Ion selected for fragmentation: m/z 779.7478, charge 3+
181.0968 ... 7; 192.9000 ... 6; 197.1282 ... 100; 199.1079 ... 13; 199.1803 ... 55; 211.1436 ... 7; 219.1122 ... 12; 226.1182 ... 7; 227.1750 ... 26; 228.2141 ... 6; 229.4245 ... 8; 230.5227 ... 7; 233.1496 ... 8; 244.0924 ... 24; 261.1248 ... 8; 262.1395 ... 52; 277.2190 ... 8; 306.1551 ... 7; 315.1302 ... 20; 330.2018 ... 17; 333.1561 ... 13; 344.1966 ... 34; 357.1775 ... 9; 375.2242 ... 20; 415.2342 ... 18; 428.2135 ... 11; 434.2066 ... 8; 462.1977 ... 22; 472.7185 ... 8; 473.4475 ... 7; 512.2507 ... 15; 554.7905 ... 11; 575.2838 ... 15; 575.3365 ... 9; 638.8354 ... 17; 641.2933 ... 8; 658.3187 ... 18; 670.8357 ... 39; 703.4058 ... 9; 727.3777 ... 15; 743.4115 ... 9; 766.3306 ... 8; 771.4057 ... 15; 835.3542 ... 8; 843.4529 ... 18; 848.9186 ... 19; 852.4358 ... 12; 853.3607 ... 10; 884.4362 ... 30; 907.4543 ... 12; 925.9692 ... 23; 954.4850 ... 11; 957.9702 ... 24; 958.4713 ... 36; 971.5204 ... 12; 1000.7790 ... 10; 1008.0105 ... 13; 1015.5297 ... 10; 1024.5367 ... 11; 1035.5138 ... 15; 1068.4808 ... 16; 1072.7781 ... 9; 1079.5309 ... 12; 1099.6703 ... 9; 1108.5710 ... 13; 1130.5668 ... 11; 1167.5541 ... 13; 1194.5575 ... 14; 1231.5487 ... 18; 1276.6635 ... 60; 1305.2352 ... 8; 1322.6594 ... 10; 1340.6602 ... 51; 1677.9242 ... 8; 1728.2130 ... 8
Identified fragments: 262.1395 (y2), 375.2242 (y3), 575.3365 (y5), 907.4543 (y8), 1035.5138 (y9), 1340.6602 (y12), 670.8357 (y12^2), 727.3777 (y13^2), 848.9186 (y15^2), 884.4362 (y16^2), 957.9702 (y17^2), 227.1750 (b2), 843.4529 (y8-CH4SO), 971.5204 (y9-CH4SO), 1108.5710 (y10-CH4SO), 1276.6635 (y12-CH4SO), 1322.6594 (y12-H2O), 638.8354 (y12-CH4SO^2), 852.4358 (y16-CH4SO^2), 925.9692 (y17-CH4SO^2), 199.1803 (a2), 306.1551 (internal PAH), 315.1302 (internal ANE), 333.1561 (internal FAN), 344.1966 (internal PVF), 357.1775 (internal NEL), 415.2342 (internal PVFA), 428.2135 (internal ANEL), 462.1977 (internal FANE), 658.3187 (internal PVFANE), 958.4713 (y17^2 13C)
Top hit: LLPVFANELPAHQGM[+15.9949]QSLIDK, 0.99
Mods: oxidation on M15; Monoisotopic mass: 2336.2199 Da; Intensity explained: 57%; Protein: Sulfur oxidation protein SoxB (soxB, Q8KDM5); Location: 392-412; Species: Chlorobaculum tepidum; Precursor neutral mass: 2336.222 Da

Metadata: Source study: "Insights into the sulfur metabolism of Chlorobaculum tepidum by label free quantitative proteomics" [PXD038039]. The specimen is from Chlorobaculum tepidum TLS. The sample: material: whole cell lysate; time: 40 hours post incubation. The peptides come from proteins digested with trypsin. The fragments were produced by HCD.